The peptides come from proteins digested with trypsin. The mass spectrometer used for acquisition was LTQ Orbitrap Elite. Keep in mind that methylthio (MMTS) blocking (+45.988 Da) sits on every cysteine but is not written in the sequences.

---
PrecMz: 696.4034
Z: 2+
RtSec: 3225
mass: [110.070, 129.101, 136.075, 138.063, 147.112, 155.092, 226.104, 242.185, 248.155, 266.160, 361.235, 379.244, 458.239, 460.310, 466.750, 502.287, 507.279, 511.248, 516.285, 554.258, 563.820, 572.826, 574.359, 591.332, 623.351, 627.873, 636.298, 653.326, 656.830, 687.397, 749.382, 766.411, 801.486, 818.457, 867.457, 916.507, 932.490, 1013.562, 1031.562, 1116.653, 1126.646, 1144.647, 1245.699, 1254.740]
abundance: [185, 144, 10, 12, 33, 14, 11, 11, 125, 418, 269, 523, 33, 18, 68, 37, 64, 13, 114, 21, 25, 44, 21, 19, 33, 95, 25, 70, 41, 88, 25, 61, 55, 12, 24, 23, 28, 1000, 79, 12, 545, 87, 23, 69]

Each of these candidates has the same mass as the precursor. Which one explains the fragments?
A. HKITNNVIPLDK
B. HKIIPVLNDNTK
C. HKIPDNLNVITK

HKIPDNLNVITK, option C. The counts of b and y ions that match are 11 for A, 13 for B and 23 for C.

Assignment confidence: very strong, 99%
Fragment annotation: 110.07 is H immonium, 129.10 is y1-H2O, 147.11 is y1, 242.19 is internal-KI, 266.16 is b2, 361.24 is b3-H2O, 379.24 is b3, 458.24 is b8-NH3++, 460.31 is y4, 466.75 is b8++, 507.28 is y9++, 516.29 is b9++, 554.26 is internal-PDNLN, 563.82 is y10++, 572.83 is b10++, 574.36 is y5, 591.33 is b5, 623.35 is b11++, 627.87 is y11++, 653.33 is internal-PDNLNV, 687.40 is parent-H2O++, 801.49 is y7, 818.46 is b7, 916.51 is y8, 932.49 is b8, 1013.56 is y9, 1031.56 is b9, 1116.65 is a10, 1126.65 is y10, 1144.65 is b10, 1245.70 is b11, 1254.74 is y11